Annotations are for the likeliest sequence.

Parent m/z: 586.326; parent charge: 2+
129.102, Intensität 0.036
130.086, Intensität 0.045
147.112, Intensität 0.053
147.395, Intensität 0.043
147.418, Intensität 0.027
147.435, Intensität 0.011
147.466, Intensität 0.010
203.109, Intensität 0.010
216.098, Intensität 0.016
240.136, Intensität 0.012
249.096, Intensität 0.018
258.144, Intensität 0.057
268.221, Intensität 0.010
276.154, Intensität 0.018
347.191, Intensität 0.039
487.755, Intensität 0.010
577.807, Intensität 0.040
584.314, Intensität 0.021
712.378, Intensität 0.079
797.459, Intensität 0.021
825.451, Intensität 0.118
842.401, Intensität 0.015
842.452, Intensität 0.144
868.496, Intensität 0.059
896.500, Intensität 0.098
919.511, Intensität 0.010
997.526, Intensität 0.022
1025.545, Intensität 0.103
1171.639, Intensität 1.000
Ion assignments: 147.112: y1 | 276.154: y2 | 347.191: y3 | 584.314: b5 | 712.378: b7 | 825.451: b8 | 896.500: b9 | 1025.545: b10 | 129.102: y1-H2O | 130.086: y1-NH3 | 258.144: y2-H2O | 997.526: y10-H2O | 797.459: a8 | 868.496: a9 | 577.807: parent-NH3 2+ | 1171.639: parent
ID: RQLGEAGLAEK
Confidence: very strong
Other candidates: n/a
Modified residues: none
Monoisotopic mass: 1170.6357 Da
Bonds covered: 5 of 10
Order not shown by the fragments: R1-E5, A6-G7

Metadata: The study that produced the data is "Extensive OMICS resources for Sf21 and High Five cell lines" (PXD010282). The study's record names Spodoptera frugiperda and Trichoplusia ni. Sample conditions: strain: High Five; material: cells; extract: tryptic peptides, high pH reversed-phase prefractionated; method: MaxQuant Andromeda peak list, HCD FTMS. Proteolysis was carried out with trypsin. Multiply charged fragments may be listed at their singly charged m/z, since the data were charge-deconvoluted.